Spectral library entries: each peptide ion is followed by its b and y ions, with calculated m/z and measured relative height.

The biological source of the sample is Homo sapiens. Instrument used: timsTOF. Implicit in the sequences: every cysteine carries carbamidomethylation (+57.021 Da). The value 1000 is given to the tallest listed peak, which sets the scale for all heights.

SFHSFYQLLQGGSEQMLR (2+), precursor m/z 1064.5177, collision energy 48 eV
	MZ:372.167, relInt:1000, id:b3
	MZ:459.199, relInt:323, id:b4
	MZ:547.302, relInt:333, id:y4
	MZ:606.267, relInt:302, id:b5
	MZ:676.345, relInt:271, id:y5
	MZ:769.330, relInt:792, id:b6
	MZ:820.398, relInt:812, id:y7
	MZ:877.420, relInt:531, id:y8
	MZ:897.389, relInt:115, id:b7
	MZ:1005.478, relInt:562, id:y9
	MZ:1010.473, relInt:677, id:b8
	MZ:1118.562, relInt:635, id:y10
	MZ:1123.557, relInt:521, id:b9
	MZ:1251.616, relInt:458, id:b10

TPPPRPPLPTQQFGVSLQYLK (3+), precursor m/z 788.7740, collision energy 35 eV
	MZ:199.108, relInt:174, id:b2
	MZ:296.160, relInt:91, id:b3
	MZ:428.756, relInt:230, id:b8^2
	MZ:527.806, relInt:383, id:b10^2
	MZ:549.314, relInt:378, id:b5
	MZ:591.830, relInt:413, id:y10^2
	MZ:591.835, relInt:826, id:b11^2
	MZ:655.859, relInt:569, id:y11^2
	MZ:655.864, relInt:383, id:b12^2
	MZ:706.383, relInt:378, id:y12^2
	MZ:729.399, relInt:213, id:b13^2
	MZ:743.420, relInt:374, id:b7
	MZ:751.435, relInt:487, id:y6
	MZ:754.909, relInt:48, id:y13^2
	MZ:757.909, relInt:370, id:b14^2
	MZ:850.960, relInt:348, id:b16^2
	MZ:856.504, relInt:217, id:b8
	MZ:907.525, relInt:191, id:y8
	MZ:908.504, relInt:209, id:y16^2
	MZ:953.557, relInt:222, id:b9
	MZ:971.531, relInt:104, id:b18^2
	MZ:1035.081, relInt:148, id:y18^2
	MZ:1054.593, relInt:39, id:y9
	MZ:1083.607, relInt:1000, id:y19^2
	MZ:1182.663, relInt:217, id:b11
	MZ:1310.722, relInt:39, id:b12

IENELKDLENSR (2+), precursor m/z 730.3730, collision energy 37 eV
	MZ:243.134, relInt:441, id:b2
	MZ:357.177, relInt:463, id:b3
	MZ:505.237, relInt:575, id:y4
	MZ:618.321, relInt:1000, id:y5
	MZ:842.425, relInt:495, id:b7
	MZ:861.442, relInt:245, id:y7
	MZ:955.509, relInt:181, id:b8
	MZ:974.527, relInt:223, id:y8
	MZ:1084.552, relInt:128, id:b9
	MZ:1103.569, relInt:197, id:y9
	MZ:1346.655, relInt:340, id:y11

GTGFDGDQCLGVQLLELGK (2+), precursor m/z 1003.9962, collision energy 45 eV
	MZ:204.134, relInt:448, id:y2
	MZ:317.218, relInt:699, id:y3
	MZ:363.166, relInt:364, id:b4
	MZ:446.261, relInt:1000, id:y4
	MZ:478.193, relInt:392, id:b5
	MZ:535.215, relInt:329, id:b6
	MZ:559.345, relInt:560, id:y5
	MZ:650.242, relInt:196, id:b7
	MZ:672.429, relInt:336, id:y6
	MZ:778.300, relInt:238, id:b8
	MZ:800.488, relInt:427, id:y7
	MZ:899.556, relInt:245, id:y8
	MZ:956.578, relInt:70, id:y9
	MZ:1051.415, relInt:336, id:b10
	MZ:1069.662, relInt:371, id:y10
	MZ:1108.436, relInt:287, id:b11
	MZ:1207.505, relInt:441, id:b12
	MZ:1229.692, relInt:189, id:y11
	MZ:1448.647, relInt:427, id:b14
	MZ:1529.799, relInt:350, id:y14
	MZ:1644.826, relInt:63, id:y15

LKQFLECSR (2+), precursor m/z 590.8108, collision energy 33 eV
	MZ:242.186, relInt:505, id:b2
	MZ:370.245, relInt:645, id:b3
	MZ:422.182, relInt:260, id:y3
	MZ:517.313, relInt:350, id:b4
	MZ:551.224, relInt:1000, id:y4
	MZ:664.308, relInt:445, id:y5
	MZ:811.377, relInt:430, id:y6
	MZ:939.435, relInt:970, id:y7
	MZ:1067.530, relInt:225, id:y8

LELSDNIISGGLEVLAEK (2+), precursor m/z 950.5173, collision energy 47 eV
	MZ:276.155, relInt:381, id:y2
	MZ:347.193, relInt:278, id:y3
	MZ:460.277, relInt:244, id:y4
	MZ:558.277, relInt:670, id:b5
	MZ:559.345, relInt:449, id:y5
	MZ:672.320, relInt:97, id:b6
	MZ:785.404, relInt:290, id:b7
	MZ:858.493, relInt:358, id:y8
	MZ:898.488, relInt:409, id:b8
	MZ:915.515, relInt:648, id:y9
	MZ:985.520, relInt:273, id:b9
	MZ:1002.547, relInt:864, id:y10
	MZ:1115.631, relInt:114, id:y11
	MZ:1228.715, relInt:307, id:y12
	MZ:1342.758, relInt:1000, id:y13

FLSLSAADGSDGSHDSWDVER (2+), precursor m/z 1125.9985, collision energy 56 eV
	MZ:403.230, relInt:337, id:y3
	MZ:518.257, relInt:467, id:y4
	MZ:548.308, relInt:109, id:b5
	MZ:704.336, relInt:457, id:y5
	MZ:791.368, relInt:1000, id:y6
	MZ:906.395, relInt:565, id:y7
	MZ:1187.508, relInt:543, id:y10
	MZ:1302.535, relInt:620, id:y11
	MZ:1446.588, relInt:261, id:y13

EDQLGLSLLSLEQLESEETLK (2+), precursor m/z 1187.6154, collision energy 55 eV
	MZ:361.245, relInt:795, id:y3
	MZ:373.135, relInt:682, id:b3
	MZ:543.241, relInt:818, id:b5
	MZ:619.330, relInt:1000, id:y5
	MZ:656.325, relInt:955, id:b6
	MZ:706.362, relInt:545, id:y6
	MZ:743.357, relInt:670, id:b7
	MZ:835.404, relInt:227, id:y7
	MZ:856.441, relInt:761, id:b8
	MZ:948.488, relInt:466, id:y8
	MZ:969.525, relInt:318, id:b9
	MZ:1076.547, relInt:102, id:y9
	MZ:1205.590, relInt:250, id:y10
	MZ:1518.790, relInt:659, id:y13
	MZ:1539.826, relInt:125, id:b14